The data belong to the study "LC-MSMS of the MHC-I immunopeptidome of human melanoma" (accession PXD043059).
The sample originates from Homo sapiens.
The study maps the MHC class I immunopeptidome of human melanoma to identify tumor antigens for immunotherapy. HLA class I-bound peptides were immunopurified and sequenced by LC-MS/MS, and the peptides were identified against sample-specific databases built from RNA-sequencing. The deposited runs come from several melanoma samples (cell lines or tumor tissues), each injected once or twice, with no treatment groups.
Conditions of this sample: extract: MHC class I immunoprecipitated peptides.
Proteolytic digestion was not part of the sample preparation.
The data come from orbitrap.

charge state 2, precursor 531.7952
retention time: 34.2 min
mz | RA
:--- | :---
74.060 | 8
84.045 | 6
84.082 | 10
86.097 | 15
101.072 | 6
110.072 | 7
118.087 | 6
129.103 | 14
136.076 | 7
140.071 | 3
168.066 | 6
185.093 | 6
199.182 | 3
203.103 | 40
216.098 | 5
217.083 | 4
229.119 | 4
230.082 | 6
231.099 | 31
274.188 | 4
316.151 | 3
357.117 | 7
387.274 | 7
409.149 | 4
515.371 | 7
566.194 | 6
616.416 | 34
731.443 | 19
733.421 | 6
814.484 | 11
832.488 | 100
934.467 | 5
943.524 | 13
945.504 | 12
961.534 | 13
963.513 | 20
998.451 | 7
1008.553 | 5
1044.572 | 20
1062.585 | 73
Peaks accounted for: 118.087 y_1; 274.188 y_2; 387.274 y_3; 515.371 y_4; 616.416 y_5; 731.443 y_6; 832.488 y_7; 961.534 y_8; 231.099 b_2; 945.504 b_8; 814.484 y_7-H2O; 943.524 y_8-H2O; 74.060 a_1; 203.103 a_2; 1062.585 parent; 217.083 TD internal; 84.045 imm. E-H2O; 84.082 imm. K-NH3; 86.097 imm. L/I
Candidate peptides:
#1 TETDTKIRV: 99%
Formula: C44H79N13O17
Monoisotopic mass: 1061.5717 Da
Share of listed intensity explained: 73%
Bonds covered: 8 of 8
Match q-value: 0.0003
Source protein: Methionine synthase (MTR, Q99707)
Residues the ladder does not order: none